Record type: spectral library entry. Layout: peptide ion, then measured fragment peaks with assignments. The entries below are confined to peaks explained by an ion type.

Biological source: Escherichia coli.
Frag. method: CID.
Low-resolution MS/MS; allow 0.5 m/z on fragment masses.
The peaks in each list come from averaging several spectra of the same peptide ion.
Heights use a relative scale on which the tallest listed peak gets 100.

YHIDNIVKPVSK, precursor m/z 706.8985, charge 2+
(301.10 50) = b2;
(414.10 26) = b3;
(430.20 52) = y4;
(431.30 9) = y4 isotope;
(529.10 22) = b4;
(558.20 25) = y5;
(625.50 25) = y11++;
(643.10 24) = b5;
(657.30 25) = y6;
(658.30 8) = y6 isotope;
(698.00 100) = prec-H2O++;
(756.20 32) = b6;
(757.20 13) = b6 isotope;
(855.20 47) = b7;
(856.20 24) = b7 isotope;
(884.30 20) = y8;
(885.30 10) = y8 isotope;
(999.40 28) = y9;
(1000.40 16) = y9 isotope;
(1112.40 44) = y10;
(1113.40 24) = y10 isotope;
(1179.40 10) = b10
Match confidence: near certain